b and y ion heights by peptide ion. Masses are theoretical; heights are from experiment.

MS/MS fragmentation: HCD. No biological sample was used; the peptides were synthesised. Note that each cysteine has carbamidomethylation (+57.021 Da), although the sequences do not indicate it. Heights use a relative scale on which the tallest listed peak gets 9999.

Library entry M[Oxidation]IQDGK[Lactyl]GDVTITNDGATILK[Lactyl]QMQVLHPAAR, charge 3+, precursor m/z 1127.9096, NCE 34
pic 175.119 intensité 2768 = y1
pic 261.127 intensité 1902 = b2
pic 317.193 intensité 561 = y3
pic 389.185 intensité 1948 = b3
pic 414.246 intensité 9999 = y4
pic 504.212 intensité 704 = b4
pic 551.305 intensité 4633 = y5
pic 664.389 intensité 3047 = y6
pic 763.457 intensité 1396 = y7
pic 818.371 intensité 398 = b7
pic 891.516 intensité 1415 = y8
pic 1022.556 intensité 1626 = y9
pic 1150.615 intensité 2575 = y10
pic 1350.731 intensité 2293 = y11
pic 1463.815 intensité 1986 = y12
pic 1677.947 intensité 585 = y14

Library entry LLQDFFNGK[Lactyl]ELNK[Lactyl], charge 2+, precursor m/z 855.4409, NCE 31
pic 219.134 intensité 246 = y1
pic 227.175 intensité 7304 = b2
pic 355.234 intensité 3737 = b3
pic 470.261 intensité 5292 = b4
pic 473.746 intensité 154 = y7^2
pic 547.280 intensité 410 = y8^2
pic 568.293 intensité 1089 = b9^2
pic 575.304 intensité 5356 = y4
pic 617.329 intensité 1795 = b5
pic 678.328 intensité 1293 = y10^2
pic 742.357 intensité 1130 = y11^2
pic 746.378 intensité 841 = b12^2
pic 764.398 intensité 497 = b6
pic 775.420 intensité 1365 = y5
pic 798.899 intensité 206 = y12^2
pic 832.441 intensité 8324 = y6
pic 878.441 intensité 1363 = b7
pic 946.484 intensité 9999 = y7
pic 1093.552 intensité 8935 = y8
pic 1135.578 intensité 520 = b9
pic 1240.621 intensité 8451 = y9
pic 1355.648 intensité 4118 = y10
pic 1483.706 intensité 1914 = y11
pic 1596.790 intensité 186 = y12

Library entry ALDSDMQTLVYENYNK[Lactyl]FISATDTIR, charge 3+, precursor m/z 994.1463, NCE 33
pic 175.119 intensité 4814 = y1
pic 185.128 intensité 1184 = b2
pic 288.203 intensité 1099 = y2
pic 300.155 intensité 1067 = b3
pic 387.187 intensité 375 = b4
pic 389.251 intensité 1640 = y3
pic 502.214 intensité 536 = b5
pic 504.278 intensité 781 = y4
pic 605.325 intensité 2043 = y5
pic 633.255 intensité 544 = b6
pic 676.362 intensité 2289 = y6
pic 761.313 intensité 427 = b7
pic 763.394 intensité 9999 = y7
pic 862.361 intensité 644 = b8
pic 876.479 intensité 6410 = y8
pic 975.445 intensité 613 = b9
pic 1023.547 intensité 6645 = y9
pic 1074.514 intensité 958 = b10
pic 1110.563 intensité 560 = y18^2
pic 1223.663 intensité 1749 = y10
pic 1337.706 intensité 2431 = y11
pic 1500.769 intensité 478 = y12
pic 1614.812 intensité 578 = y13
pic 1743.855 intensité 427 = y14

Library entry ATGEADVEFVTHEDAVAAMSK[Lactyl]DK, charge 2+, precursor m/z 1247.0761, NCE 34
pic 147.113 intensité 2152 = y1
pic 173.092 intensité 2932 = b2
pic 230.114 intensité 2614 = b3
pic 262.140 intensité 9071 = y2
pic 359.156 intensité 3620 = b4
pic 462.256 intensité 5380 = y3
pic 549.288 intensité 9999 = y4
pic 680.328 intensité 9657 = y5
pic 751.365 intensité 4812 = y6
pic 822.403 intensité 5649 = y7
pic 992.508 intensité 4272 = y9
pic 1236.578 intensité 3161 = y11
pic 1373.637 intensité 3830 = y12
pic 1474.684 intensité 3986 = y13

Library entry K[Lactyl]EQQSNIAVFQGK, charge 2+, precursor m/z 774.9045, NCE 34
pic 147.113 intensité 2173 = y1
pic 204.134 intensité 4841 = y2
pic 330.166 intensité 6215 = b2
pic 332.193 intensité 2308 = y3
pic 458.225 intensité 3669 = b3
pic 479.261 intensité 9999 = y4
pic 578.330 intensité 3205 = y5
pic 586.283 intensité 1219 = b4
pic 610.325 intensité 846 = y11^2
pic 649.367 intensité 4462 = y6
pic 762.451 intensité 953 = y7
pic 963.526 intensité 1990 = y9
pic 1091.584 intensité 1553 = y10
pic 1219.643 intensité 2158 = y11

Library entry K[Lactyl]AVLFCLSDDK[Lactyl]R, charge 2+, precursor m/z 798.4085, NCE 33
pic 175.119 intensité 5800 = y1
pic 272.160 intensité 5410 = b2
pic 371.229 intensité 9999 = b3
pic 375.235 intensité 1011 = y2
pic 484.313 intensité 1914 = b4
pic 631.381 intensité 1183 = b5
pic 1221.582 intensité 965 = b10

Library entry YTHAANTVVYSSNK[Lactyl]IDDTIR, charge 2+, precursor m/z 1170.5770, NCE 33
pic 175.119 intensité 4917 = y1
pic 288.203 intensité 478 = y2
pic 389.251 intensité 5703 = y3
pic 402.177 intensité 9999 = b3
pic 473.214 intensité 5952 = b4
pic 504.278 intensité 6845 = y4
pic 544.251 intensité 4069 = b5
pic 619.305 intensité 1947 = y5
pic 658.294 intensité 2732 = b6
pic 732.389 intensité 521 = y6
pic 759.342 intensité 2250 = b7
pic 858.410 intensité 1982 = b8
pic 932.505 intensité 1125 = y7
pic 957.479 intensité 2284 = b9
pic 1038.521 intensité 1710 = y18^2
pic 1046.548 intensité 1096 = y8
pic 1120.542 intensité 776 = b10
pic 1133.580 intensité 2917 = y9
pic 1220.612 intensité 4938 = y10
pic 1383.675 intensité 8930 = y11
pic 1482.743 intensité 8637 = y12
pic 1581.812 intensité 4028 = y13
pic 1682.859 intensité 2754 = y14
pic 1796.902 intensité 2946 = y15
pic 1867.940 intensité 3310 = y16
pic 1938.977 intensité 2107 = y17